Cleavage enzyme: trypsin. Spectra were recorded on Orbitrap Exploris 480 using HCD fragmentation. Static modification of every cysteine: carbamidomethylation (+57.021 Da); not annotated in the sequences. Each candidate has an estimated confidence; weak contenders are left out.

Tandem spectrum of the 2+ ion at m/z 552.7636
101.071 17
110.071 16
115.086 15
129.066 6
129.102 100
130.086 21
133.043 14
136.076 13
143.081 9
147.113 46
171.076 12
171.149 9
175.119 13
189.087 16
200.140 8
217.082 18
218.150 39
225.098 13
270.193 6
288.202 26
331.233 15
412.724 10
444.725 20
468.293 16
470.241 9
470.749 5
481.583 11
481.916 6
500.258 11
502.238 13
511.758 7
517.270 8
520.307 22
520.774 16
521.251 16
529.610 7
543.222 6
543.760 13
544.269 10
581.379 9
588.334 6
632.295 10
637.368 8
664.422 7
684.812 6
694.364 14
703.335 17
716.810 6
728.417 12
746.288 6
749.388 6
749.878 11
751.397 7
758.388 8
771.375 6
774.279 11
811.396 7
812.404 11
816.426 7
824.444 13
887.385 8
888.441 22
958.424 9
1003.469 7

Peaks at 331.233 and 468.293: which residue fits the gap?
The distance between the peaks is 137.060, which fits the residue mass of histidine (H), 137.059.

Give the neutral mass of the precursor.
1103.513 Da; that is (m/z − 1.00728) times 2.

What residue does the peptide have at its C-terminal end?
Lysine (K)

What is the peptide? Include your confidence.
TDCM[+15.9949]LHIAK - near certain

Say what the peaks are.
147.11  y1
218.15  y2
331.23  y3
468.29  y4
581.38  y5
728.42  y6
888.44  y7
444.73  y7^2
1003.47  y8
502.24  y8^2
217.08  b2
129.10  y1-H2O
130.09  y1-NH3
200.14  y2-H2O
824.44  y7-CH4SO
412.72  y7-CH4SO^2
470.24  y8-CH4SO^2
189.09  a2
543.76  p-H2O^2
110.07  immonium H
133.04  immonium C(cam)

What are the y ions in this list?
y1, y2, y3, y4, y5, y6, y7 and y8.

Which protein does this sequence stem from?
Glutamine synthetase (DWX27_13175, A0A412P7W7, Bacteroides intestinalis), residues 187 to 195 (not unique: other genes encoding it, 4).